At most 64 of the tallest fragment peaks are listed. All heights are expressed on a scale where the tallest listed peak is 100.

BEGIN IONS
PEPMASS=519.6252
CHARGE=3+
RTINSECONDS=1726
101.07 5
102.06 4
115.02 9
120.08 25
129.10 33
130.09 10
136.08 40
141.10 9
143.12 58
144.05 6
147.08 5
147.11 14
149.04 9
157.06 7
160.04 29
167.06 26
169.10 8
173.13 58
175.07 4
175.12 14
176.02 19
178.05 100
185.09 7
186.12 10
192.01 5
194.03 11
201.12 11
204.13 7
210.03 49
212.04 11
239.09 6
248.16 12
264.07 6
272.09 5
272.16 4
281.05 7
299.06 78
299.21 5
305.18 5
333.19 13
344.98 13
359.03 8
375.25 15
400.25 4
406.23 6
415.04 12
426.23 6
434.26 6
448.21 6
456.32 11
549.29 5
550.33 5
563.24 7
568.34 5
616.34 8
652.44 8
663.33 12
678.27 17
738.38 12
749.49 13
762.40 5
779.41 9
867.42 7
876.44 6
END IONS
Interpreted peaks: 129.10 y(1)-H2O; 130.09 y(1)-NH3; 141.10 b(2)-H2O++; 143.12 a(1); 147.11 y(1); 248.16 y(2); 299.21 b(2); 400.25 b(3); 434.26 y(4); 549.29 y(5); 550.33 b(5)-H2O; 568.34 b(5); 663.33 y(6); 762.40 y(7); 876.44 y(8)
Ranked matches:
1. [Carbamidomethyl]-LKTPAINVNDSVTK - 0.70
2. LK[Carbamidomethyl]TPAINVNDSVTK - 0.05
The site of the modification is ambiguous.

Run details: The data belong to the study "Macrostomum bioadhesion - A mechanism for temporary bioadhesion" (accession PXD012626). Organism: Macrostomum lignano. Recorded for this sample: strain: DV1; material: adhesive footprints. The proteins were cleaved with trypsin. The measurements used Q Exactive as the mass spectrometer and HCD for fragmentation.